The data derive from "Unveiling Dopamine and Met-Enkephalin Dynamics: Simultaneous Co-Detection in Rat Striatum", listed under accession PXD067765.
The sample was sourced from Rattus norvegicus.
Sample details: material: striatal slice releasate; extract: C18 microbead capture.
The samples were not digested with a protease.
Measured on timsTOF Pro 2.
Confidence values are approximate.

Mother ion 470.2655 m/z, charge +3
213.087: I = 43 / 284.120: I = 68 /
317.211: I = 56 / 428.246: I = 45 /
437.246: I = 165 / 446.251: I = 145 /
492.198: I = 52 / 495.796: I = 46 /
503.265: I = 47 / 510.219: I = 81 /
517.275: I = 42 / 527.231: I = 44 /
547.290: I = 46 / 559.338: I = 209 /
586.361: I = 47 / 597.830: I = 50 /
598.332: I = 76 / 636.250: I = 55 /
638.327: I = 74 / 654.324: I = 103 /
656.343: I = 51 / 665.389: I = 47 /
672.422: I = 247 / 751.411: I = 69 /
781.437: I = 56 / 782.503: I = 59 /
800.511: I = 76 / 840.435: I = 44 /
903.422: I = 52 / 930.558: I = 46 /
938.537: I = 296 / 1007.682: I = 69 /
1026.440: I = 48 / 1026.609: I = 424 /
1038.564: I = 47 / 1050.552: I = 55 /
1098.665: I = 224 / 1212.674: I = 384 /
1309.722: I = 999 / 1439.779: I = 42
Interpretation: VPDAPEKLIEGLK, very high
Molecular formula: C64H109N15O20
Calculated mass: 1407.7973 Da
Precursor mass error: -16.1 ppm
Source protein: AP2-associated protein kinase 1 (Aak1, P0C1X8)
Position in protein: 785-797
Residues the ladder does not order: D3-A4, P5-E6, G11-K13
Assigned peaks:
mz,ion
213.09,int PD
284.12,int PDA
317.21,y3
428.25,y4-H2O
437.25,y12(3+)
446.25,y4
510.22,int PDAPE
559.34,y5
597.83,y11-H2O(2+)
598.33,y11-NH3(2+)
672.42,y6
782.50,y7-H2O
800.51,y7
1026.61,y9
1212.67,y11
1309.72,y12